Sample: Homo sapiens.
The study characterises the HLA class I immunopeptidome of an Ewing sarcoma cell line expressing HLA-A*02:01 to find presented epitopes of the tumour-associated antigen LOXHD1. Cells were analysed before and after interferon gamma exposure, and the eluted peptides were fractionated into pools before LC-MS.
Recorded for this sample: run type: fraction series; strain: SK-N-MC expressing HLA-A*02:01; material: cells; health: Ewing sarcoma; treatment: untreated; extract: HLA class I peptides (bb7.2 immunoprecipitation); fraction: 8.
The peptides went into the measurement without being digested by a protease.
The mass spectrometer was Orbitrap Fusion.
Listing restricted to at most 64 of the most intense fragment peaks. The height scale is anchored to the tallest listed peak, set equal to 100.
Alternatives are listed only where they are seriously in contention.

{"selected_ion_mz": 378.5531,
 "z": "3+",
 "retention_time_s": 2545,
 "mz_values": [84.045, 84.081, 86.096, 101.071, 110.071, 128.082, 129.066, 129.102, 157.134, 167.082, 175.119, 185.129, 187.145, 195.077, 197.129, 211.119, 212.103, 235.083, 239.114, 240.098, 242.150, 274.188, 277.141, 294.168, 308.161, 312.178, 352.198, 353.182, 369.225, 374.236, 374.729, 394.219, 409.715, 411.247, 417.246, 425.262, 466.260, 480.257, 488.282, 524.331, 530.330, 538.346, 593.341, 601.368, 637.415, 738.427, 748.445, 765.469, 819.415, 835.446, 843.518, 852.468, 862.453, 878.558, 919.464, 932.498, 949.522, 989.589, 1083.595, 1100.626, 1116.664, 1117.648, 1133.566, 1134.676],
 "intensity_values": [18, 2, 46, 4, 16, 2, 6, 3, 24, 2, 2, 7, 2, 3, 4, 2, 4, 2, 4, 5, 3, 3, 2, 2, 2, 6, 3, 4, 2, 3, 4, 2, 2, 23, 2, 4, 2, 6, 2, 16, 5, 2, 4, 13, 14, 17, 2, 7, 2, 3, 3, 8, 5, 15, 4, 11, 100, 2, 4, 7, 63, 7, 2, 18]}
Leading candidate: ALPNHAIREL
Reliability: 0.99
Modified residues: none | Explained intensity: 48% | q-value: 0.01 | Source protein: General transcription factor II-I repeat domain-containing protein 1 (GTF2IRD1, Q9UHL9) | Residues: 261-270 | Taxon: Homo sapiens | Precursor neutral mass: 1132.637 Da
Peak assignments:
84.05	imm E-H2O
86.10	imm L/I
110.07	imm H
157.13	a(2)
185.13	b(2)
212.10	int. PN
417.25	y(3)
466.26	y(8)-H2O^2
530.33	y(4)
601.37	y(5)
738.43	y(6)
835.45	y(7)-NH3
852.47	y(7)
932.50	y(8)-NH3
949.52	y(8)